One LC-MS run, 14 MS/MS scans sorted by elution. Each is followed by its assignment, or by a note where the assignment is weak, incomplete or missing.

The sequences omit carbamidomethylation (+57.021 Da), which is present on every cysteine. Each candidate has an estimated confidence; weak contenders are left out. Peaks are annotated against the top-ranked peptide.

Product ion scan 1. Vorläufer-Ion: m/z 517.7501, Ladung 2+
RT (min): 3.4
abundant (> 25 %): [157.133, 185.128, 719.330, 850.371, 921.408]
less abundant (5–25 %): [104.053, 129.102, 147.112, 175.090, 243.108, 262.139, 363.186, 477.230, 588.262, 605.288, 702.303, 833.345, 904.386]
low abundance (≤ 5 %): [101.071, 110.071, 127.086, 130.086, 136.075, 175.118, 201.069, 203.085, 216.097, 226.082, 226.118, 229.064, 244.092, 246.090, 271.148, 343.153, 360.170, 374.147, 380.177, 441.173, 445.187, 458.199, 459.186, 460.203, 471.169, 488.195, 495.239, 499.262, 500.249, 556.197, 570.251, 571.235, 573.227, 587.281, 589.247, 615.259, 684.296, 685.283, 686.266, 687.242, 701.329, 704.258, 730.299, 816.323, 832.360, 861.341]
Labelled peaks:
m/z 147.112: y1 +K
m/z 262.139: y2 +D
m/z 363.186: y3 +T
m/z 477.230: y4 +N
m/z 605.288: y5 +Q
m/z 719.330: y6 +N
m/z 360.170: y6++
m/z 850.371: y7 +M
m/z 921.408: y8 +A
m/z 185.128: b2 +LA
m/z 129.102: y1-H2O
m/z 130.086: y1-NH3
m/z 460.203: y4-NH3
m/z 587.281: y5-H2O
m/z 588.262: y5-NH3
m/z 702.303: y6-NH3
m/z 832.360: y7-H2O
m/z 833.345: y7-NH3
m/z 904.386: y8-NH3
m/z 157.133: a2
m/z 175.090: internal-AM-CO
m/z 203.085: internal-AM
m/z 216.097: internal-NT
m/z 243.108: internal-NQ
m/z 246.090: internal-MN
m/z 374.147: internal-MNQ
m/z 445.187: internal-AMNQ
m/z 458.199: internal-NQNT
m/z 459.186: internal-QNTD
m/z 488.195: internal-MNQN
m/z 101.071: imm. Q
m/z 104.053: imm. M
Candidates, best first:
#1 LAMNQNTDK (confidence 0.99)
Formula: C41H71N13O16S | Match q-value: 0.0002 | Stretches of unproven order: none

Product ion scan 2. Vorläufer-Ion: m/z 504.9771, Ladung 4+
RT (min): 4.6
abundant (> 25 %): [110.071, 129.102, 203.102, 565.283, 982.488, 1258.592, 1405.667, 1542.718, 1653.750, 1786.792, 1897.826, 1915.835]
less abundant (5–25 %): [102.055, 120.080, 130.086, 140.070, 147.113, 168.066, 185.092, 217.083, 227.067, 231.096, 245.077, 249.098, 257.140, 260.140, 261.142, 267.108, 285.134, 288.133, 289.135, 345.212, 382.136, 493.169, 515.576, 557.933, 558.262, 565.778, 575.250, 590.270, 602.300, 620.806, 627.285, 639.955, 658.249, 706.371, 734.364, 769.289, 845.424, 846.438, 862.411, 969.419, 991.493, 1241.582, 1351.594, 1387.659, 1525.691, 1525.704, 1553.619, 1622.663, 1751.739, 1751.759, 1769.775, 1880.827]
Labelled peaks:
m/z 147.113: y1 +K
m/z 345.212: y3 +PT
m/z 602.300: y5 +PC
m/z 845.424: y7 +SR
m/z 982.488: y8 +H
m/z 565.283: y9++ +F
m/z 1258.592: y10 +E
m/z 1405.667: y11 +F
m/z 1542.718: y12 +H
m/z 557.933: y13+++ +E
m/z 1786.792: y14 +D
m/z 1915.835: y15 +E
m/z 231.096: b2 +TE
m/z 129.102: y1-H2O
m/z 130.086: y1-NH3
m/z 1241.582: y10-NH3
m/z 620.806: y10-H2O++
m/z 1387.659: y11-H2O
m/z 1525.704: y12-NH3
m/z 1653.750: y13-H2O
m/z 1769.775: y14-NH3
m/z 1897.826: y15-H2O
m/z 1751.739: b14-H2O
m/z 203.102: a2
m/z 217.083: internal-ED-CO
m/z 227.067: internal-ED-H2O
m/z 245.077: internal-ED
m/z 249.098: internal-EH-H2O
m/z 257.140: internal-HF-CO
m/z 267.108: internal-EH
m/z 285.134: internal-HF
m/z 382.136: internal-DEH
m/z 102.055: imm. E
m/z 110.071: imm. H
m/z 120.080: imm. F
Candidates, best first:
#1 TEDEHFEFHSRPCPTK (confidence 0.99)
Formula: C87H125N25O29S | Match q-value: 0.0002 | Stretches of unproven order: S10-R11, P12-C13, P14-T15

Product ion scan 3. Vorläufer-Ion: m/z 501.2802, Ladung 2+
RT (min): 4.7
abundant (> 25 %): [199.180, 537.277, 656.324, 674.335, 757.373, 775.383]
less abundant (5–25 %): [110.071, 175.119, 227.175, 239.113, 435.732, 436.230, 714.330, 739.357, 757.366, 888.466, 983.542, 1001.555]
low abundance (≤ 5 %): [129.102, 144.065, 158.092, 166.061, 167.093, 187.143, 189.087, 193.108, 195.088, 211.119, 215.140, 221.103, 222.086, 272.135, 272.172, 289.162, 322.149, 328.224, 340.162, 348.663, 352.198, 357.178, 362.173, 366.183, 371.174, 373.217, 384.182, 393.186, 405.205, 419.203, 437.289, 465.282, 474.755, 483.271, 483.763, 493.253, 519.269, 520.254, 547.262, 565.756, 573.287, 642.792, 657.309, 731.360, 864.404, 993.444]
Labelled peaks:
m/z 175.119: y1 +R
m/z 289.162: y2 +N
m/z 436.230: y3 +F
m/z 537.277: y4 +T
m/z 674.335: y5 +H
m/z 775.383: y6 +T
m/z 888.466: y7 +L
m/z 227.175: b2 +LL
m/z 328.224: b3 +T
m/z 465.282: b4 +H
m/z 158.092: y1-NH3
m/z 272.135: y2-NH3
m/z 419.203: y3-NH3
m/z 519.269: y4-H2O
m/z 520.254: y4-NH3
m/z 656.324: y5-H2O
m/z 657.309: y5-NH3
m/z 757.373: y6-H2O
m/z 435.732: y7-H2O++
m/z 199.180: a2
m/z 437.289: a4
m/z 1001.555: prec
m/z 187.143: internal-LT-CO
m/z 211.119: internal-TH-CO
m/z 215.140: internal-LT
m/z 221.103: internal-TH-H2O
m/z 239.113: internal-TH
m/z 322.149: internal-THT-H2O
m/z 340.162: internal-THT
m/z 352.198: internal-LTH
m/z 110.071: imm. H
Candidates, best first:
#1 LLTHTFNR (confidence 0.99)
Formula: C45H72N14O12 | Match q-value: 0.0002 | Stretches of unproven order: none

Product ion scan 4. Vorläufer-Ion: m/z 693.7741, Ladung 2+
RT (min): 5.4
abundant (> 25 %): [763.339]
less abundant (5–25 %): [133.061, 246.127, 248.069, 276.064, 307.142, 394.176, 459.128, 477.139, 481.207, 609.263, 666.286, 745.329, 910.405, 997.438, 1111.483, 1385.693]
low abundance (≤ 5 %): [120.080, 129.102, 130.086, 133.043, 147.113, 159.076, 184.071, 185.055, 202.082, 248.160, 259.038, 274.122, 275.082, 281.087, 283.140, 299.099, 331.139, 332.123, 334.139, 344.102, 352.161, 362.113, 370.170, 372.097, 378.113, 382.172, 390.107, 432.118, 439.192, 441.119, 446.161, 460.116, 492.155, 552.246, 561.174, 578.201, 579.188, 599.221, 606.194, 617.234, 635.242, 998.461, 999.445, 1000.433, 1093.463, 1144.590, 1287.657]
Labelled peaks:
m/z 147.113: y1 +K
m/z 307.142: y2 +C
m/z 394.176: y3 +S
m/z 481.207: y4 +S
m/z 552.246: y5 +A
m/z 609.263: y6 +G
m/z 666.286: y7 +G
m/z 763.339: y8 +P
m/z 382.172: y8++
m/z 910.405: y9 +F
m/z 997.438: y10 +S
m/z 1111.483: y11 +N
m/z 276.064: b2 +DC
m/z 390.107: b3 +N
m/z 477.139: b4 +S
m/z 129.102: y1-H2O
m/z 130.086: y1-NH3
m/z 745.329: y8-H2O
m/z 1093.463: y11-H2O
m/z 372.097: b3-H2O
m/z 459.128: b4-H2O
m/z 460.116: b4-NH3
m/z 606.194: b5-H2O
m/z 248.069: a2
m/z 362.113: a3
m/z 159.076: internal-AS
m/z 184.071: internal-NS-H2O
m/z 202.082: internal-NS
m/z 275.082: internal-CN
m/z 283.140: internal-PGGA
m/z 370.170: internal-PGGAS
m/z 120.080: imm. F
m/z 133.043: imm. C(cam)
Candidates, best first:
#1 DCNSFPGGASSCK (confidence 0.99)
Formula: C54H83N17O22S2 | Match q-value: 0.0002 | Stretches of unproven order: D1-C2

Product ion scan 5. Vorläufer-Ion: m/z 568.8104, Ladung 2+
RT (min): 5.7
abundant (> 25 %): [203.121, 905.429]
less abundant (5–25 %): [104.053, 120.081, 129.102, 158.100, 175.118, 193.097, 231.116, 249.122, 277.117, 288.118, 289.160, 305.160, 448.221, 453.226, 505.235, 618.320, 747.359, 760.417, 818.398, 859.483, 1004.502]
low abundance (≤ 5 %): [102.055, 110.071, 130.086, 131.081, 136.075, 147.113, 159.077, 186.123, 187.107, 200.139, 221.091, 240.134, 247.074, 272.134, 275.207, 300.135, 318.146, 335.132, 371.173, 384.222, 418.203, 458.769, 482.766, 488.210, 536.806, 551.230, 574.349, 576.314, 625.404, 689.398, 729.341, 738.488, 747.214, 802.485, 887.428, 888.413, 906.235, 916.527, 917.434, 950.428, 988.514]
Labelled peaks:
m/z 147.113: y1 +K
m/z 576.314: y5
m/z 802.485: y7 +LL
m/z 916.527: y8 +N
m/z 458.769: y8++
m/z 221.091: b2 +GY
m/z 335.132: b3 +N
m/z 448.221: b4 +L
m/z 689.398: b6 +LK
m/z 129.102: y1-H2O
m/z 130.086: y1-NH3
m/z 186.123: y2-H2O
m/z 187.107: y2-NH3
m/z 384.222: y4-CH4SO
m/z 625.404: y6-CH4SO
m/z 738.488: y7-CH4SO
m/z 193.097: a2
m/z 104.053: imm. M
m/z 136.075: imm. Y
Candidates, best first:
#1 GYNLLKPM(ox)GK (confidence 0.90)
Formula: C51H85N13O14S | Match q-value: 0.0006 | Stretches of unproven order: G1-Y2, P7-G9

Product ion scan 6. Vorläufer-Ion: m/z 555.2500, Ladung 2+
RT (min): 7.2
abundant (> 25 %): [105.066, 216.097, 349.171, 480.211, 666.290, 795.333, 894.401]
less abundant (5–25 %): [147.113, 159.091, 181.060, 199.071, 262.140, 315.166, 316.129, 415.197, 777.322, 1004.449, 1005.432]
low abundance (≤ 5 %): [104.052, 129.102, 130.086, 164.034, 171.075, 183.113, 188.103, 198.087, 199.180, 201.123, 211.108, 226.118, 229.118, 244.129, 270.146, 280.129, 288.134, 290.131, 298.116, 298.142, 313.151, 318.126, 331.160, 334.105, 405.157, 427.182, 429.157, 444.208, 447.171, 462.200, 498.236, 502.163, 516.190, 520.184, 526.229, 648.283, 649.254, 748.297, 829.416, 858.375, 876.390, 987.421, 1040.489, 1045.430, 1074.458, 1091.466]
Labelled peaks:
m/z 147.113: y1 +K
m/z 262.140: y2 +D
m/z 349.171: y3 +S
m/z 480.211: y4 +M
m/z 666.290: y5 +W
m/z 795.333: y6 +E
m/z 894.401: y7 +V
m/z 216.097: b2 +SQ
m/z 315.166: b3 +V
m/z 444.208: b4 +E
m/z 129.102: y1-H2O
m/z 130.086: y1-NH3
m/z 244.129: y2-H2O
m/z 331.160: y3-H2O
m/z 462.200: y4-H2O
m/z 648.283: y5-H2O
m/z 777.322: y6-H2O
m/z 876.390: y7-H2O
m/z 1004.449: y8-H2O
m/z 1005.432: y8-NH3
m/z 198.087: b2-H2O
m/z 199.071: b2-NH3
m/z 298.142: b3-NH3
m/z 427.182: b4-NH3
m/z 188.103: a2
m/z 201.123: internal-VE-CO
m/z 211.108: internal-VE-H2O
m/z 229.118: internal-VE
m/z 288.134: internal-EW-CO
m/z 290.131: internal-WM-CO
m/z 298.116: internal-EW-H2O
m/z 316.129: internal-EW
m/z 318.126: internal-WM
m/z 334.105: internal-MSD
m/z 405.157: internal-WMS
m/z 415.197: internal-VEW
m/z 429.157: internal-EWM-H2O
m/z 447.171: internal-EWM
m/z 520.184: internal-WMSD
m/z 104.052: imm. M
m/z 159.091: imm. W
Candidates, best first:
#1 SQVEWMSDK (confidence 0.99)
Formula: C47H72N12O17S | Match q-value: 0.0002 | Stretches of unproven order: S1-Q2

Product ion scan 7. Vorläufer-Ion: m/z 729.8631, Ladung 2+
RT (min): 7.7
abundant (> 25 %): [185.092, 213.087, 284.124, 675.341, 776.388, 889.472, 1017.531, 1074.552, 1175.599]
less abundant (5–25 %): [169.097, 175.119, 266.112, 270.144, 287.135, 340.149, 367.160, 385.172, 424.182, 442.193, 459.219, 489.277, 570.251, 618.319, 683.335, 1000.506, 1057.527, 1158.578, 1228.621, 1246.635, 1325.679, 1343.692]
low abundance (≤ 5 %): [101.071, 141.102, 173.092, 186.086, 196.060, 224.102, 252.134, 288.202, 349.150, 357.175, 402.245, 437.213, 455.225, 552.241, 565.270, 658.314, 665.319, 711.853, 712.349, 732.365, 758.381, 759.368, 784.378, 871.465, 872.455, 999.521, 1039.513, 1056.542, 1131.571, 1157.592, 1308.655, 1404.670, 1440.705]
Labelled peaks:
m/z 175.119: y1 +R
m/z 288.202: y2 +L
m/z 402.245: y3 +N
m/z 489.277: y4 +S
m/z 618.319: y5 +E
m/z 675.341: y6 +G
m/z 776.388: y7 +T
m/z 889.472: y8 +L
m/z 1017.531: y9 +Q
m/z 1074.552: y10 +G
m/z 1175.599: y11 +T
m/z 1246.635: y12 +A
m/z 1343.692: y13 +P
m/z 213.087: b2 +DP
m/z 284.124: b3 +A
m/z 385.172: b4 +T
m/z 442.193: b5 +G
m/z 570.251: b6 +Q
m/z 683.335: b7 +L
m/z 784.378: b8 +T
m/z 658.314: y6-NH3
m/z 758.381: y7-H2O
m/z 759.368: y7-NH3
m/z 871.465: y8-H2O
m/z 999.521: y9-H2O
m/z 1000.506: y9-NH3
m/z 1056.542: y10-H2O
m/z 1057.527: y10-NH3
m/z 1157.592: y11-H2O
m/z 1158.578: y11-NH3
m/z 1228.621: y12-H2O
m/z 1325.679: y13-H2O
m/z 266.112: b3-H2O
m/z 367.160: b4-H2O
m/z 424.182: b5-H2O
m/z 552.241: b6-H2O
m/z 665.319: b7-H2O
m/z 185.092: a2
m/z 357.175: a4
m/z 141.102: internal-PA-CO
m/z 169.097: internal-PA
m/z 173.092: internal-AT
m/z 186.086: internal-GQ
m/z 252.134: internal-PAT-H2O
m/z 270.144: internal-PAT
m/z 287.135: internal-TGQ
m/z 455.225: internal-PATGQ
m/z 101.071: imm. Q
Candidates, best first:
#1 DPATGQLTGESNLR (confidence 0.99)
Formula: C59H99N19O24 | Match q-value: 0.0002 | Stretches of unproven order: none

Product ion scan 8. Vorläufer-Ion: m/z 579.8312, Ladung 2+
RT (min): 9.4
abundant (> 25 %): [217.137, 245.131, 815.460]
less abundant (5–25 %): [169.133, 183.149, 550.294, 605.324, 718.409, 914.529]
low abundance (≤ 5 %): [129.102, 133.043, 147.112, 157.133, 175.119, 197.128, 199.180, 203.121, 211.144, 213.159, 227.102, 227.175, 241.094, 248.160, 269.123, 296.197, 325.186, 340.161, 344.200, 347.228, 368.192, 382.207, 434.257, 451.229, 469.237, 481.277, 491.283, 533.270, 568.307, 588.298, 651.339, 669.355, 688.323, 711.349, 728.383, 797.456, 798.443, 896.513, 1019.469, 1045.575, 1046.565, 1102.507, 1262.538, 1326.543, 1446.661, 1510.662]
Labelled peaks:
m/z 147.112: y1 +K
m/z 248.160: y2 +T
m/z 347.228: y3 +V
m/z 434.257: y4 +S
m/z 491.283: y5 +G
m/z 605.324: y6 +N
m/z 718.409: y7 +I
m/z 815.460: y8 +P
m/z 914.529: y9 +V
m/z 1045.575: y10 +M
m/z 245.131: b2 +IM
m/z 344.200: b3 +V
m/z 129.102: y1-H2O
m/z 588.298: y6-NH3
m/z 797.456: y8-H2O
m/z 896.513: y9-H2O
m/z 217.137: a2
m/z 169.133: internal-VP-CO
m/z 183.149: internal-PI-CO
m/z 197.128: internal-VP
m/z 211.144: internal-PI
m/z 325.186: internal-PIN
m/z 382.207: internal-PING
m/z 469.237: internal-PINGS
m/z 568.307: internal-PINGSV
Candidates, best first:
#1 IMVPINGSVTK (confidence 0.99)
Formula: C51H91N13O15S | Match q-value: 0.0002 | Stretches of unproven order: none

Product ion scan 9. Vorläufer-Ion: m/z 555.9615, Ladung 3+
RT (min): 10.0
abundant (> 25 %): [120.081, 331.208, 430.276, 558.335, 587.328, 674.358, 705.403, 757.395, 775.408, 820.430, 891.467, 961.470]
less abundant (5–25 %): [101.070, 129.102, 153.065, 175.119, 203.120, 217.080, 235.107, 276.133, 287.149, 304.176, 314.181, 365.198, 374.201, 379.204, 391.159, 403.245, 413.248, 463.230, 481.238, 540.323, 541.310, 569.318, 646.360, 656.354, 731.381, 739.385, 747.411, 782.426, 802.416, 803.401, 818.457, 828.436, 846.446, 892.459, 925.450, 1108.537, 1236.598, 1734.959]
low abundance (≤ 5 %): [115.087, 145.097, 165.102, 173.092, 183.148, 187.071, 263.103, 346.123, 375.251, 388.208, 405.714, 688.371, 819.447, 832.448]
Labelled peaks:
m/z 175.119: y1 +R
m/z 331.208: y3 +GV
m/z 430.276: y4 +V
m/z 558.335: y5 +Q
m/z 705.403: y6 +F
m/z 820.430: y7 +D
m/z 891.467: y8 +A
m/z 304.176: b2 +FR
m/z 403.245: b3 +V
m/z 587.328: b5 +PS
m/z 674.358: b6 +S
m/z 775.408: b7 +T
m/z 388.208: b7++
m/z 846.446: b8 +A
m/z 961.470: b9 +D
m/z 481.238: b9++
m/z 1108.537: b10 +F
m/z 1236.598: b11 +Q
m/z 314.181: y3-NH3
m/z 413.248: y4-NH3
m/z 541.310: y5-NH3
m/z 688.371: y6-NH3
m/z 802.416: y7-H2O
m/z 803.401: y7-NH3
m/z 287.149: b2-NH3
m/z 569.318: b5-H2O
m/z 656.354: b6-H2O
m/z 757.395: b7-H2O
m/z 379.204: b7-H2O++
m/z 828.436: b8-H2O
m/z 375.251: a3
m/z 747.411: a7
m/z 145.097: internal-TA-CO
m/z 173.092: internal-TA
m/z 187.071: internal-AD
m/z 235.107: internal-DF-CO
m/z 263.103: internal-DF
m/z 276.133: internal-FQ
m/z 391.159: internal-DFQ
m/z 101.070: imm. Q
m/z 120.081: imm. F
Candidates, best first:
#1 FRVPSSTADFQVGVR (confidence 0.99)
Formula: C74H116N22O22 | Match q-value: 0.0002 | Stretches of unproven order: F1-R2, P4-S5, G13-V14

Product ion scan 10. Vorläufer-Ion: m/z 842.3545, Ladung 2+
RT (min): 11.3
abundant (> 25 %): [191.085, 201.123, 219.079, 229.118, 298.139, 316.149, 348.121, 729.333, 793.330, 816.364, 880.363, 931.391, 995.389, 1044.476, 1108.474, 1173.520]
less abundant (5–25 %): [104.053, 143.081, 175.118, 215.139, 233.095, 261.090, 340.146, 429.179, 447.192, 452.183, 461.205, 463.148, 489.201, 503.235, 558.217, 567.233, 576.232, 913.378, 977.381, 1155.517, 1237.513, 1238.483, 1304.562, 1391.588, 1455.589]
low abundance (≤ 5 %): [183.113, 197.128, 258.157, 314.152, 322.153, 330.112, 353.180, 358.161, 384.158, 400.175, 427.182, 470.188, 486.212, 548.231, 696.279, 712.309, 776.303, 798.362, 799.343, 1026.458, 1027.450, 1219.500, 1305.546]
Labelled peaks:
m/z 175.118: y1 +R
m/z 322.153: y2 +M(ox)
m/z 567.233: y4 +NM
m/z 696.279: y5 +E
m/z 793.330: y6 +P
m/z 880.363: y7 +S
m/z 995.389: y8 +D
m/z 1108.474: y9 +I
m/z 1237.513: y10 +E
m/z 1455.589: y12 +SM
m/z 229.118: b2 +DI
m/z 316.149: b3 +S
m/z 447.192: b4 +M
m/z 576.232: b5 +E
m/z 258.157: y2-CH4SO
m/z 503.235: y4-CH4SO
m/z 729.333: y6-CH4SO
m/z 776.303: y6-NH3
m/z 816.364: y7-CH4SO
m/z 931.391: y8-CH4SO
m/z 977.381: y8-H2O
m/z 1044.476: y9-CH4SO
m/z 1173.520: y10-CH4SO
m/z 1219.500: y10-H2O
m/z 1304.562: y11-CH4SO
m/z 1391.588: y12-CH4SO
m/z 298.139: b3-H2O
m/z 429.179: b4-H2O
m/z 558.217: b5-H2O
m/z 201.123: a2
m/z 191.085: internal-SM-CO
m/z 219.079: internal-SM
m/z 233.095: internal-ME-CO
m/z 261.090: internal-ME
m/z 330.112: internal-SME-H2O
m/z 348.121: internal-SME
m/z 358.161: internal-EID
m/z 461.205: internal-ISME
m/z 489.201: internal-MEID
m/z 104.053: imm. M
Candidates, best first:
#1 DISMEIDSPENMM(ox)R (confidence 0.90)
#2 DISMEIDSPENM(ox)MR (confidence 0.05)
Localization is not certain.
Formula: C66H110N18O27S3 | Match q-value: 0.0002 | Stretches of unproven order: D1-I2, N11-M12

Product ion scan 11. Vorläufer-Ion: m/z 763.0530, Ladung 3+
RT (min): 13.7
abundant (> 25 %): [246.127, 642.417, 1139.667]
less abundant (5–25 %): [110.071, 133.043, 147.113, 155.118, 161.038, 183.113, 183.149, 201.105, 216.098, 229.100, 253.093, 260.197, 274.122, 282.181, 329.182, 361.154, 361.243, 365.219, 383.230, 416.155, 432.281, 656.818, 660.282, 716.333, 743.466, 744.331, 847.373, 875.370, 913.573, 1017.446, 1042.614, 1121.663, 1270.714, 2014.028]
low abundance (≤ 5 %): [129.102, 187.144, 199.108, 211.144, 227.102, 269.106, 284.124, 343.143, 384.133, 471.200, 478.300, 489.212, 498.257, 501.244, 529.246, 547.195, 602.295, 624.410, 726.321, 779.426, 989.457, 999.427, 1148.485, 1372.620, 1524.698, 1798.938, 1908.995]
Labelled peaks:
m/z 147.113: y1 +K
m/z 260.197: y2 +L
m/z 361.243: y3 +T
m/z 432.281: y4 +A
m/z 642.417: y6 +PL
m/z 743.466: y7 +T
m/z 913.573: y9 +GL
m/z 1042.614: y10 +E
m/z 1139.667: y11 +P
m/z 1270.714: y12 +M
m/z 1798.938: y16
m/z 2014.028: y18 +SQ
m/z 274.122: b2 +CL
m/z 361.154: b3 +S
m/z 489.212: b4 +Q
m/z 602.295: b5 +L
m/z 1017.446: b8 +YDH
m/z 1148.485: b9 +M
m/z 129.102: y1-H2O
m/z 624.410: y6-H2O
m/z 1121.663: y11-H2O
m/z 1908.995: y17-H2O
m/z 343.143: b3-H2O
m/z 471.200: b4-H2O
m/z 999.427: b8-H2O
m/z 133.043: a1
m/z 246.127: a2
m/z 183.149: internal-PL-CO
m/z 199.108: internal-TP
m/z 201.105: internal-MP-CO
m/z 211.144: internal-PL
m/z 216.098: internal-SQ
m/z 227.102: internal-PE
m/z 229.100: internal-MP
m/z 253.093: internal-DH
m/z 269.106: internal-HM
m/z 282.181: internal-PLA
m/z 284.124: internal-PEG
m/z 329.182: internal-LSQ
m/z 383.230: internal-TPLA
m/z 384.133: internal-DHM
m/z 416.155: internal-YDH
m/z 498.257: internal-PEGLT
m/z 547.195: internal-YDHM
m/z 110.071: imm. H
Candidates, best first:
#1 CLSQLYDHMPEGLTPLATLK (confidence 0.99)
Formula: C101H163N25O31S2 | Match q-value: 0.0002 | Stretches of unproven order: C1-L2, Y6-H8, G12-L13, P15-L16

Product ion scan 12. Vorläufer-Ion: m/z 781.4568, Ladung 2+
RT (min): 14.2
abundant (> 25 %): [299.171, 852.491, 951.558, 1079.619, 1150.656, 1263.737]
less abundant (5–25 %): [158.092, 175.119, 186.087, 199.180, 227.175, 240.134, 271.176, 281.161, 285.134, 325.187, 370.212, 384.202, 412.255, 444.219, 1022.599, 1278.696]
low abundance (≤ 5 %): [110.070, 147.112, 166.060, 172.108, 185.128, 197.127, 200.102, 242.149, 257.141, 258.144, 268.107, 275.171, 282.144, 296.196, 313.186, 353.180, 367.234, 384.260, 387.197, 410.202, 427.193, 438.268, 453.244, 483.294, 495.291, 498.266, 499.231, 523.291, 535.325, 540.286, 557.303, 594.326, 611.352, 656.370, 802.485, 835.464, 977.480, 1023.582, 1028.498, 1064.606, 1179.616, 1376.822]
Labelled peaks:
m/z 175.119: y1 +R
m/z 387.197: y3 +PD
m/z 444.219: y4 +G
m/z 557.303: y5 +L
m/z 656.370: y6 +V
m/z 852.491: y8 +PV
m/z 951.558: y9 +V
m/z 1022.599: y10 +A
m/z 1079.619: y11 +G
m/z 1150.656: y12 +A
m/z 1263.737: y13 +L
m/z 1376.822: y14 +L
m/z 186.087: b2 +NA
m/z 299.171: b3 +L
m/z 412.255: b4 +L
m/z 483.294: b5 +A
m/z 611.352: b7 +GA
m/z 427.193: y4-NH3
m/z 835.464: y8-NH3
m/z 281.161: b3-H2O
m/z 282.144: b3-NH3
m/z 523.291: b6-NH3
m/z 594.326: b7-NH3
m/z 158.092: a2
m/z 271.176: a3
m/z 384.260: a4
m/z 185.128: internal-AL
m/z 197.127: internal-VP
m/z 199.180: internal-LL-CO
m/z 200.102: internal-AGA
m/z 227.175: internal-LL
m/z 242.149: internal-LAG
m/z 296.196: internal-VPV
m/z 313.186: internal-LAGA
m/z 325.187: internal-GAVP
m/z 367.234: internal-AVPV
Candidates, best first:
#1 NALLAGAVPVVLGPDR (confidence 0.99)
Formula: C70H120N20O20 | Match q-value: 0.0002 | Stretches of unproven order: N1-A2, P9-V10, P14-D15
Likely also present: FHVDISLTDFIQK (2+, m/z 781.91): y1 147.112, y2 275.171, b2 285.134, b3 384.202, b4 499.231, y4 535.325, b9 1028.498, y10 1179.616, y11 1278.696

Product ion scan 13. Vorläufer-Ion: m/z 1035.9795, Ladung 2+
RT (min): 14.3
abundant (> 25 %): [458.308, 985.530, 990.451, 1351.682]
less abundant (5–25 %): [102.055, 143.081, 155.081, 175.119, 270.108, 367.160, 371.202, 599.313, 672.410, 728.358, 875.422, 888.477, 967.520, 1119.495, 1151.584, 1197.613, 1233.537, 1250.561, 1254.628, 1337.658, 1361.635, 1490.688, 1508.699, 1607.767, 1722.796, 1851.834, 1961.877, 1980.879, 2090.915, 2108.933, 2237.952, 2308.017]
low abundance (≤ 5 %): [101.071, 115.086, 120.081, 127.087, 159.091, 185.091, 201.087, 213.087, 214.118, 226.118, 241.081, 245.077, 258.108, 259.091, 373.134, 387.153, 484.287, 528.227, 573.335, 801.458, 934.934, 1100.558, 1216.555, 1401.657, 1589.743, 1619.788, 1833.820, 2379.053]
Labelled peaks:
m/z 175.119: y1 +R
m/z 1401.657: y11
m/z 1151.584: y10-CH4SO
m/z 1337.658: y11-CH4SO
m/z 1619.788: y14-CH4SO
m/z 1851.834: y15-H2O
m/z 101.071: imm. Q
m/z 102.055: imm. E
m/z 120.081: imm. F
m/z 159.091: imm. W
Candidates, best first:
#1 NSWGPQWGM(ox)NGYFLIER (confidence 0.60)
Likely also present: RVDIDEFDENKFVDEQEEAAAAAAEPGPDPSEVDGLLR (4+, m/z 1036.74): b3 371.202, y4 458.308, b4 484.287, y5 573.335, b5 599.313, b6 728.358, b7 875.422, y8 888.477, y9 985.530, b8 990.451, y10 1100.558, b9 1119.495, y11 1197.613, b10 1233.537, y12 1254.628, y13 1351.682, b11 1361.635, b12 1508.699, b13 1607.767, b14 1722.796, b17 2108.933

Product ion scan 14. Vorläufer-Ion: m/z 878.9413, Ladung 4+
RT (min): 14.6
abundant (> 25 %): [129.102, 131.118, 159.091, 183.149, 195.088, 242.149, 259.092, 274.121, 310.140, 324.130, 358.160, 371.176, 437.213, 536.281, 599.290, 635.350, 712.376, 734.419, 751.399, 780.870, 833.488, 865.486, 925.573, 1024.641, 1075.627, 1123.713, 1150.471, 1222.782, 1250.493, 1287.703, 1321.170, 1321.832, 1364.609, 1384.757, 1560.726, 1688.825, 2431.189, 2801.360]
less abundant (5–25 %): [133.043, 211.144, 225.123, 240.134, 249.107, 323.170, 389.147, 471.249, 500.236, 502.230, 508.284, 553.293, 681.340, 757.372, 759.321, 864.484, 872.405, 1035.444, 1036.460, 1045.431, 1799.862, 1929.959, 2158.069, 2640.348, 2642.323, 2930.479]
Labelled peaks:
m/z 681.340: y5
m/z 1035.444: y8 +CGH
m/z 1150.471: y9 +D
m/z 1364.609: y11 +TI
m/z 1560.726: y13 +PV
m/z 780.870: y13++
m/z 1688.825: y14 +K
m/z 1929.959: y16 +LQ
m/z 2158.069: y18 +DI
m/z 2431.189: y20 +CL
m/z 1321.170: y22++ +PI
m/z 2801.360: y23 +C
m/z 242.149: b2 +LQ
m/z 500.236: b4 +EE
m/z 712.376: b6 +VI
m/z 872.405: b7 +C
m/z 129.102: y1-H2O
m/z 1799.862: y15-NH3
m/z 225.123: b2-NH3
m/z 358.160: internal-EEV
m/z 371.176: internal-ICP
m/z 389.147: internal-CLD
m/z 502.230: internal-EVIC
m/z 133.043: imm. C(cam)
Candidates, best first:
#1 LQEEVICPICLDILQKPVTIDCGHNFCLK (confidence 0.90)
Formula: C153H250N40O46S4 | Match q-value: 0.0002 | Stretches of unproven order: L1-Q2, V5-I6, P8-I9, C10-L11, D12-I13, L14-Q15, P17-V18, T19-I20, C22-H24, N25-K29

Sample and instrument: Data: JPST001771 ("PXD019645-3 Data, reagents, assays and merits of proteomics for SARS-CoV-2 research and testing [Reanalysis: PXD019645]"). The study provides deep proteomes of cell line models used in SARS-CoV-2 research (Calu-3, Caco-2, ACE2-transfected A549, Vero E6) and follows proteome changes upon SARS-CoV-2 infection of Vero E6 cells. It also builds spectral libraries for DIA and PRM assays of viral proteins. The peptides come from proteins digested with trypsin. The instrument used was Orbitrap Fusion Lumos.